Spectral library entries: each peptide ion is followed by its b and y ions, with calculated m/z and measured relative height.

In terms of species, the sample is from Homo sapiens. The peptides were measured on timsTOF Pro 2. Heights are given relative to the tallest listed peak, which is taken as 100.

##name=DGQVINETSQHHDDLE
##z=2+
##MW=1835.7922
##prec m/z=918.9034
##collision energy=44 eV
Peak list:
(301.114;82) b3,
(400.183;95) b4,
(628.257;62) y5,
(756.352;100) b7,
(765.316;61) y6,
(857.400;76) b8,
(980.407;32) y8,
(1209.549;9) b11,
(1210.497;57) y10,
(1324.540;36) y11,
(1437.624;29) y12

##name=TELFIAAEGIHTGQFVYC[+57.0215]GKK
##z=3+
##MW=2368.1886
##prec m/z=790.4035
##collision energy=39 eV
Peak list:
(231.098;18) b2,
(332.229;20) y3,
(344.182;34) b3,
(491.250;62) b4,
(492.260;21) y4,
(604.334;27) b5,
(655.323;44) y5,
(675.371;17) b6,
(746.408;11) b7,
(747.880;44) y13++,
(754.392;11) y6,
(812.401;25) y14++,
(847.920;54) y15++,
(883.438;38) y16++,
(901.460;16) y7,
(932.472;22) b9,
(939.980;100) y17++,
(1013.514;25) y18++,
(1070.056;18) y19++,
(1086.540;10) y9,
(1134.578;35) y20++,
(1187.588;2) y10,
(1324.647;14) y11,
(1494.752;20) y13

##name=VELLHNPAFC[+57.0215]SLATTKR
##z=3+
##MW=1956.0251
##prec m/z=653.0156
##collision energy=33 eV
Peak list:
(303.214;35) y2,
(404.262;43) y3,
(437.743;36) b8++,
(505.309;76) y4,
(511.277;42) b9++,
(542.284;24) y9++,
(576.346;100) y5,
(591.292;8) b10++,
(592.345;52) b5,
(634.808;39) b11++,
(683.351;57) y12++,
(689.430;60) y6,
(706.388;39) b6,
(726.869;68) b13++,
(751.880;25) y13++,
(776.462;38) y7,
(808.422;27) y14++,
(874.478;29) b8,
(929.486;42) y16++,
(936.493;23) y8,
(1021.547;19) b9,
(1083.562;17) y9,
(1181.577;23) b10,
(1251.651;22) y11,
(1268.609;38) b11,
(1381.693;15) b12

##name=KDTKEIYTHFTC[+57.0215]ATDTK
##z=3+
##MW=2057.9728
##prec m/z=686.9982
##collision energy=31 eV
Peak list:
(248.160;53) y2,
(473.272;56) b4,
(540.743;75) y9++,
(558.788;79) b9++,
(632.322;97) b10++,
(695.303;73) y6,
(715.398;34) b6,
(793.861;41) y13++,
(796.351;100) y7,
(906.417;55) b15++,
(943.419;56) y8

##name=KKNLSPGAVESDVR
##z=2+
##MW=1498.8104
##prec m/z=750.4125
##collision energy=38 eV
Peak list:
(274.187;56) y2,
(476.246;71) y4,
(484.324;49) b4,
(571.356;100) b5,
(605.289;78) y5,
(704.357;31) y6,
(832.416;58) y8,
(895.536;25) b9,
(929.469;67) y9,
(1016.501;47) y10,
(1024.579;41) b10,
(1129.585;45) y11,
(1226.638;40) b12,
(1243.628;36) y12

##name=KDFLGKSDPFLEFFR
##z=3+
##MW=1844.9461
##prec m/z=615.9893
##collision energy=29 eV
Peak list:
(322.187;50) y2,
(469.256;28) y3,
(478.255;28) y7++,
(494.759;47) b9++,
(598.298;37) y4,
(624.835;40) b11++,
(711.382;100) y5,
(728.385;77) y12++,
(858.451;46) y6,
(891.457;35) b8,
(955.504;37) y7,
(1135.578;45) b10

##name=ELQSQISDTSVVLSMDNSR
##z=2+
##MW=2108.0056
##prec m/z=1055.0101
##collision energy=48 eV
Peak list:
(458.225;100) b4,
(491.221;67) y4,
(586.283;70) b5,
(622.261;32) y5,
(699.367;64) b6,
(709.293;66) y6,
(786.399;54) b7,
(822.377;88) y7,
(901.426;52) b8,
(921.446;69) y8,
(1002.474;50) b9,
(1020.514;63) y9,
(1107.546;37) y10,
(1400.727;21) b13,
(1410.653;68) y13,
(1651.796;56) y15

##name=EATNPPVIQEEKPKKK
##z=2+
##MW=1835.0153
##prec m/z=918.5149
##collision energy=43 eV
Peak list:
(416.178;10) b4,
(500.355;38) y4,
(628.450;100) y5,
(709.352;42) b7,
(757.493;81) y6,
(1014.594;38) y8,
(1127.678;27) y9,
(1208.579;49) b11,
(1420.852;40) y12

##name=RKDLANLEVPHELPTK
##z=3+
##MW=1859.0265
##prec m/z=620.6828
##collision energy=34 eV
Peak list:
(345.213;30) y3,
(362.703;19) y6++,
(400.230;37) b3,
(406.243;51) b7++,
(411.229;59) y7++,
(458.297;46) y4,
(470.764;44) b8++,
(513.314;47) b4,
(584.352;48) b5,
(587.340;38) y5,
(637.354;44) b11++,
(698.394;41) b6,
(701.875;39) b12++,
(724.399;37) y6,
(758.418;39) b13++,
(806.944;42) b14++,
(811.478;18) b7,
(821.452;100) y7,
(920.520;5) y8,
(940.521;42) b8,
(1039.589;26) b9,
(1049.563;31) y9,
(1162.647;36) y10,
(1276.690;5) y11

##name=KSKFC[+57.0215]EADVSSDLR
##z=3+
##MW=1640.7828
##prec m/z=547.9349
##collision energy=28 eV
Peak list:
(288.203;90) y2,
(344.229;53) b3,
(390.689;78) b6++,
(403.230;13) y3,
(426.208;64) b7++,
(483.721;13) b8++,
(490.262;47) y4,
(491.298;90) b4,
(576.771;56) b10++,
(577.294;91) y5,
(649.788;6) y11++,
(651.328;43) b5,
(676.362;90) y6,
(780.371;41) b6,
(791.389;59) y7,
(851.408;20) b7,
(862.427;35) y8,
(966.435;100) b8,
(991.469;45) y9,
(1065.503;45) b9